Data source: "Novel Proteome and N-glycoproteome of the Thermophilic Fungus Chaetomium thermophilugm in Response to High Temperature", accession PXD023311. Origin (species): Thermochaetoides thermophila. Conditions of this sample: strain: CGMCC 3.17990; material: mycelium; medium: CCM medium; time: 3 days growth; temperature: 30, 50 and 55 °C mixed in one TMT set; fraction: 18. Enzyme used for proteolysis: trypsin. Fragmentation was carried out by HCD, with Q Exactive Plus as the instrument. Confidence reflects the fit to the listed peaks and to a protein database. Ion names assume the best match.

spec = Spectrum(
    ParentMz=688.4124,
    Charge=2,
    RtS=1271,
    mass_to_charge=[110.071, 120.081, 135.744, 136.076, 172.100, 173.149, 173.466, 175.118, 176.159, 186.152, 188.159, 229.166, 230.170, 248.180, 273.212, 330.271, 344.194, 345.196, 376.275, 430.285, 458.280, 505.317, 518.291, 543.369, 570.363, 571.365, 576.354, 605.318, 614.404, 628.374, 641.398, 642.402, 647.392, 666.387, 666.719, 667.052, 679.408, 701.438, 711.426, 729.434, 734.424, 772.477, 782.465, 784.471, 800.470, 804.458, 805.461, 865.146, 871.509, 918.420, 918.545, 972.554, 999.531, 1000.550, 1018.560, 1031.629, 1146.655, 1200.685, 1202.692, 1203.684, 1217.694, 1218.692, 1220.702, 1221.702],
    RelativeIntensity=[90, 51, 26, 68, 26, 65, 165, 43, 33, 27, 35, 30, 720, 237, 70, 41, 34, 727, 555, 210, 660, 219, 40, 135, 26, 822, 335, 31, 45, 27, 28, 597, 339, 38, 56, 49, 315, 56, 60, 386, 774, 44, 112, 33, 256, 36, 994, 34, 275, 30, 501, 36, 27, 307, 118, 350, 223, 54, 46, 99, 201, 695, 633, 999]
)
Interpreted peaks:
y_1 +K[+229.1629]: 376.275
y_2 +E: 505.317
y_3 +A: 576.354
y_4 +A: 647.392
y_5 +S: 734.424
y_6 +A: 805.461
y_7 +L: 918.545
y_8 +L: 1031.629
b_1 +[+229.1629]-D: 345.196
b_2 +L: 458.280
b_3 +L: 571.365
b_4 +A: 642.402
b_5 +S: 729.434
b_6 +A: 800.470
b_7 +A: 871.509
b_8 +E: 1000.550
b_5-H2O: 711.426
b_6-H2O: 782.465
a_2: 430.285
a_3: 543.369
a_4: 614.404
a_5: 701.438
a_6: 772.477
a_8: 972.554
precursor-H2O^2: 679.408
tag ion: 230.170
Candidate sequences: {"[+229.1629]-DLLASAAEK[+229.1629]": "99%"}
Modified residues: a TMT 6/10/11-plex tag on the N-terminus and a TMT 6/10/11-plex tag on K9; Chemical formula: C55[13C]8H108N12[15N]2O19; Mass error: -1.6 ppm; Intensity explained: 68%; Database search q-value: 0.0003; Protein: serine--tRNA ligase (CTHT_0028030, G0S7G2)